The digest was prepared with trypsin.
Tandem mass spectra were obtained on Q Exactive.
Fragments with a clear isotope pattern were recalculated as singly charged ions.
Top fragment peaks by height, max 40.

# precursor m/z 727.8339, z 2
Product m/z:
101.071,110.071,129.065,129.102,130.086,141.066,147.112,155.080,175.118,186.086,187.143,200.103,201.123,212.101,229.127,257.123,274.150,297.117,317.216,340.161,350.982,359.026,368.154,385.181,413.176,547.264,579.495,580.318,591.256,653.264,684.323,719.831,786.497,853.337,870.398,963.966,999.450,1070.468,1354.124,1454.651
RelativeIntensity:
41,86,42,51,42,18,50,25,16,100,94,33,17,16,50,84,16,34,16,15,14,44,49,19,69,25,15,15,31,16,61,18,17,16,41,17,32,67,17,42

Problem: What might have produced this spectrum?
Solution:
1. AGGAQAEWHEEAAK	very high

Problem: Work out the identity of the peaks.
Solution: 101.071 is a2; 110.071 is immonium H; 129.065 is b2; 129.102 is y1-H2O; 130.086 is y1-NH3; 147.112 is y1; 186.086 is b3; 200.103 is int(AQ); 201.123 is y2-NH3; 229.127 is a4; 257.123 is b4; 368.154 is b5-NH3; 385.181 is b5; 547.264 is y5; 591.256 is y10-NH3++; 684.323 is y6; 870.398 is y7; 999.450 is y8; 1454.651 is p

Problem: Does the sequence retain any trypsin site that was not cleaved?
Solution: The peptide contains none.